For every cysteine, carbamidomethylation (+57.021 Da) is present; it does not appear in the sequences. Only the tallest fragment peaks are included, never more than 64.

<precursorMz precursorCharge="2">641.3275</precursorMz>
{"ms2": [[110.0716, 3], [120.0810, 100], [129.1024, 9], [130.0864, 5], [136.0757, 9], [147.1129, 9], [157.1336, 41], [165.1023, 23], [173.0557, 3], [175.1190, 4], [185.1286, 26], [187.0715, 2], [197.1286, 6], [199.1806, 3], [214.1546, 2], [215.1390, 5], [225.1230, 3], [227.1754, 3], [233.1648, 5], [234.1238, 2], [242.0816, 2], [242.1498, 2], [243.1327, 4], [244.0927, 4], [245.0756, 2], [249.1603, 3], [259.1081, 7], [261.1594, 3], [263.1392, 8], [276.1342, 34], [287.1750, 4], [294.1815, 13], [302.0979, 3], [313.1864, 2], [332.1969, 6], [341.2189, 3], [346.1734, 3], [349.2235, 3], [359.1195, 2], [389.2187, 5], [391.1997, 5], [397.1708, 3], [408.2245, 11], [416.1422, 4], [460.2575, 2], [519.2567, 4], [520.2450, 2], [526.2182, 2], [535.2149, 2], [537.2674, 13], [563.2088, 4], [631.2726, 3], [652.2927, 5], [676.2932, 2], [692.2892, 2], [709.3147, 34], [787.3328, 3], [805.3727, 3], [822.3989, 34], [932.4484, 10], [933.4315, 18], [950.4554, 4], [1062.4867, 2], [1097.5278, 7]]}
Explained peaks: 147.1129 = y1, 294.1815 = y2, 408.2245 = y3, 537.2674 = y4, 652.2927 = y5, 709.3147 = y6, 822.3989 = y7, 950.4554 = y8, 1097.5278 = y9, 185.1286 = b2, 332.1969 = b3, 460.2575 = b4, 129.1024 = y1-H2O, 130.0864 = y1-NH3, 391.1997 = y3-NH3, 519.2567 = y4-H2O, 520.2450 = y4-NH3, 692.2892 = y6-NH3, 805.3727 = y7-NH3, 932.4484 = y8-H2O, 933.4315 = y8-NH3, 157.1336 = a2, 173.0557 = internal GD, 214.1546 = internal QL-CO, 233.1648 = internal LF-CO, 242.1498 = internal QL, 244.0927 = internal EN, 245.0756 = internal DE, 261.1594 = internal LF, 276.1342 = internal FQ, 302.0979 = internal GDE, 359.1195 = internal DEN, 389.2187 = internal LFQ, 416.1422 = internal GDEN, 120.0810 = imm F
Assignment: ALFQLGDENFK
Probability: 99%
Backbone bonds with an ion: 9 of 10
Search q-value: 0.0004
Observed mass: 1280.640 Da

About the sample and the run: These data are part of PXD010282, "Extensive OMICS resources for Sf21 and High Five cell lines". Species in the dataset: Spodoptera frugiperda and Trichoplusia ni. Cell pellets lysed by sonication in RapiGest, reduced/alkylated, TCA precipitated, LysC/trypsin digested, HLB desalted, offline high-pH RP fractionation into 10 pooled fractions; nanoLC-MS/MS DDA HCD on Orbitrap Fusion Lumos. Recorded for this sample: strain: Sf21; material: cells; extract: tryptic peptides, high pH reversed-phase prefractionated; method: MaxQuant Andromeda peak list, HCD FTMS. The peptides result from digestion with trypsin. These are deconvoluted peaks, so an ion of higher charge, the precursor included, can appear at its 1+ m/z.